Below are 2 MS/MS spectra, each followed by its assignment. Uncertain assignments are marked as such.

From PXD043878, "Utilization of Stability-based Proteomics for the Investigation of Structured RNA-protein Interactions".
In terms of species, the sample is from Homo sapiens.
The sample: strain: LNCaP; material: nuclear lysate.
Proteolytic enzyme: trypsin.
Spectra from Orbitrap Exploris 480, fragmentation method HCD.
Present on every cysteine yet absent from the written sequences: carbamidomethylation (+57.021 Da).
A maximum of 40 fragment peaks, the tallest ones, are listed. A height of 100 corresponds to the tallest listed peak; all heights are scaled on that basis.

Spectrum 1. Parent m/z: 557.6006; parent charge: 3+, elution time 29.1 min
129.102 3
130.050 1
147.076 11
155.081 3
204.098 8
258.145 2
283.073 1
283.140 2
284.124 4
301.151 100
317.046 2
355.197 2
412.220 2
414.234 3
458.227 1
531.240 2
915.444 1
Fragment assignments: 915.444 = y9; 458.227 = y9^2; 258.145 = b2; 531.240 = b5; 129.102 = y1-H2O
Rank 1: KEASDPQPEEADGGLK 0.35

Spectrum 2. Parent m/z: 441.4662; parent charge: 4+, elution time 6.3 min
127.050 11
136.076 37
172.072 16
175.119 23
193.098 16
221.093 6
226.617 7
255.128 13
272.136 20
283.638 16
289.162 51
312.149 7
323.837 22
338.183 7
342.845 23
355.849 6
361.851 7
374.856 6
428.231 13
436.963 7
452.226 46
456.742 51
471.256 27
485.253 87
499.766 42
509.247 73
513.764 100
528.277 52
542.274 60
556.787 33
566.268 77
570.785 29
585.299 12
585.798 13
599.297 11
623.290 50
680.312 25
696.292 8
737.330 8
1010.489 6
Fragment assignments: none made
Rank 1: no confident match